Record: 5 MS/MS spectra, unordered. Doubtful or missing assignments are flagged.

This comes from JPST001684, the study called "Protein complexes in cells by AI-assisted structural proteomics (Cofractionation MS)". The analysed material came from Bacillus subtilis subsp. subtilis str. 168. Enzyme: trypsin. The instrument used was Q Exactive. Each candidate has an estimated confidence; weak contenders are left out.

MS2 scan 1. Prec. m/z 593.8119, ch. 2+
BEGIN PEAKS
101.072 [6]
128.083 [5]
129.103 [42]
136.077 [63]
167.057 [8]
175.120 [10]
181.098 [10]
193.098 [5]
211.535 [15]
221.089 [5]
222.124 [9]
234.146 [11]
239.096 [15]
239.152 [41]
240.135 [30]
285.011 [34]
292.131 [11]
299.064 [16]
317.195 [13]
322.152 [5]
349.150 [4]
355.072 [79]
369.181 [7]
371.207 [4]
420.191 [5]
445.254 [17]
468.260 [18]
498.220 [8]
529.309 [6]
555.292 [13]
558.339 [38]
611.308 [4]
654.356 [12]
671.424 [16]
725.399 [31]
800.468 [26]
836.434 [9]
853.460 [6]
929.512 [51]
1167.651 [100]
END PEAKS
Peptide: LGYQAVSPHSK - very high, 99%
Peak labels: 101.072 immonium Q, 129.103 y1-18, 136.077 immonium Y, 234.146 y2, 322.152 SPH internal, 349.150 GYQ internal, 371.207 y3, 420.191 GYQA internal, 468.260 y4, 555.292 y5, 654.356 y6, 725.399 y7, 836.434 y8-17, 853.460 y8

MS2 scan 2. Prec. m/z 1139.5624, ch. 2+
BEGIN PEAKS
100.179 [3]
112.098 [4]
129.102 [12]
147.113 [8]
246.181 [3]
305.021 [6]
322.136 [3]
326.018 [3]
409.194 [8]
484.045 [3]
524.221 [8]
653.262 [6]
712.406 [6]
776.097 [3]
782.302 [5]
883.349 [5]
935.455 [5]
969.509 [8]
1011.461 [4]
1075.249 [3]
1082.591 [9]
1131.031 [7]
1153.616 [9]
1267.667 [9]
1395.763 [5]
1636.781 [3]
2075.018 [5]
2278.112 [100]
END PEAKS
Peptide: RAGINTVQELANKTEEDMMK - very high, 99%
Peak labels: 129.102 y1-18, 147.113 y1, 409.194 y3, 524.221 y4, 653.262 y5, 712.406 b7, 782.302 y6, 883.349 y7, 935.455 b17(2+), 969.509 b9, 1082.591 b10, 1131.031 prec-17(2+), 1153.616 b11, 1267.667 b12, 1395.763 b13, 2278.112 prec

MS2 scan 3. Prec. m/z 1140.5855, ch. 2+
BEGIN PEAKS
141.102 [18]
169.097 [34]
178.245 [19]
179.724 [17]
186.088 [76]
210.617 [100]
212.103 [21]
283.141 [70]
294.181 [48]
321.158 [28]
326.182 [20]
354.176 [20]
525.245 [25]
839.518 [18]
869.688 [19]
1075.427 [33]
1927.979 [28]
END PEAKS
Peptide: ANPAPPVGPALGQAGVNIMGFC[+71.0371]K - low, 60%
Peak labels: 186.088 b2, 283.141 b3, 294.181 PPV internal, 321.158 y2, 326.182 a4, 354.176 b4, 525.245 y4

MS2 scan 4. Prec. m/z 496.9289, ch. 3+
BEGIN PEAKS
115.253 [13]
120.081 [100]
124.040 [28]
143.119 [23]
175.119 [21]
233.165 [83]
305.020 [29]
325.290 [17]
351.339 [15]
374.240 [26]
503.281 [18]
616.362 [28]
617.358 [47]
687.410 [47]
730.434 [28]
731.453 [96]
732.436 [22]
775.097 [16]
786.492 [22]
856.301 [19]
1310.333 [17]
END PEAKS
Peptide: GM[+15.9949]EQAVAVAIENLK - high, 90%
Peak labels: 374.240 y3, 503.281 y4, 616.362 y5, 687.410 y6

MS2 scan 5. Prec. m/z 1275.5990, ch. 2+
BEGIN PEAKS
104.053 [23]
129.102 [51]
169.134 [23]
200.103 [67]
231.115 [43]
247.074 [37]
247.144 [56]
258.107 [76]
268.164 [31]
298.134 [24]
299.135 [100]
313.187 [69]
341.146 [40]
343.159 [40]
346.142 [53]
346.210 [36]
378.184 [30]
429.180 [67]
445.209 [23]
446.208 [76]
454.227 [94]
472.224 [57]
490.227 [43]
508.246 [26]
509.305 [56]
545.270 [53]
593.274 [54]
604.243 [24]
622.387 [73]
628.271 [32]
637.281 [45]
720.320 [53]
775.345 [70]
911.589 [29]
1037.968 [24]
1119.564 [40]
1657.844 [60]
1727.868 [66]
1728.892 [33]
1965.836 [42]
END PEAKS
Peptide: GAEITISASGADENDALNALEETMK - low, 60%
Peak labels: 104.053 immonium M, 129.102 y1-18, 258.107 b3, 454.227 b5-18, 490.227 y4-18, 508.246 y4, 637.281 y5, 1119.564 y10, 1965.836 y19